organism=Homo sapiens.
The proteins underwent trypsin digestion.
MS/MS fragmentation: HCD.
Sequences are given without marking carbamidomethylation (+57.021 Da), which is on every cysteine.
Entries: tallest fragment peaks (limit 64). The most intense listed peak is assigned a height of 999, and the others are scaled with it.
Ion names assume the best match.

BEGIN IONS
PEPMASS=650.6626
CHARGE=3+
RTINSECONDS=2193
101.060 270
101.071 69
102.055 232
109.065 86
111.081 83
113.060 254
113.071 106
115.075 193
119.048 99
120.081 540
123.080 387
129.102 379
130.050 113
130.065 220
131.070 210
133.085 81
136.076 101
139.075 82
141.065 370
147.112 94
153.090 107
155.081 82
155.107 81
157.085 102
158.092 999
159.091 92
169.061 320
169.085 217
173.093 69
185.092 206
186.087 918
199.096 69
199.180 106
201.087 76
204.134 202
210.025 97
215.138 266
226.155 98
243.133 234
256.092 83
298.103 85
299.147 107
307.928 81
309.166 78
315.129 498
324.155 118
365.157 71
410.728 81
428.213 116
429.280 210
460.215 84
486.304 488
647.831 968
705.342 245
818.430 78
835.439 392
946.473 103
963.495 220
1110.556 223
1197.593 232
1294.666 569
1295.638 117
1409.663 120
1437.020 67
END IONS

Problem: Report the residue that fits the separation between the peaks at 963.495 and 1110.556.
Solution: gap=147.061; residue=phenylalanine (F); residue mass=147.068

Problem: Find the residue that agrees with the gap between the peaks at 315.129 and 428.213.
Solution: With a residue mass of 113.084, leucine or isoleucine (L/I) matches the gap of 113.084.

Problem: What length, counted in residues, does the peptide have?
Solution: 17 residues in total.

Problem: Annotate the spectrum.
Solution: y1 = 147.112, y2 = 204.134, y4 = 429.280, y5 = 486.304, y7 = 835.439, y8 = 963.495, y9 = 1110.556, y10 = 1197.593, y11 = 1294.666, y11 2+ = 647.831, y12 = 1409.663, y12 2+ = 705.342, y14 2+ = 818.430, b2 = 186.087, b3 = 315.129, b4 = 428.213, y1-H2O = 129.102, y8-NH3 = 946.473, b2-NH3 = 169.061, b3-NH3 = 298.103, a2 = 158.092, int. GP = 155.081, int. AE-CO = 173.093, int. PS = 185.092, int. AE = 201.087, int. EL-CO = 215.138, int. PK = 226.155, int. EL = 243.133, int. PSFQ = 460.215, imm(Q) = 101.071, imm(E) = 102.055, imm(F) = 120.081, imm(Y) = 136.076, imm(W) = 159.091

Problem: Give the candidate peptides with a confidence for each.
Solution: NAELIDPSFQWYGPKGK - 99%

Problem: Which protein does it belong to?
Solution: Zona pellucida-binding protein 1 (ZPBP, Q9BS86), residues 92 to 108.

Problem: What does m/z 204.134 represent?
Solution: At m/z 204.134 the ion is y2, which denotes the last 2 residues (GK), charge 1+.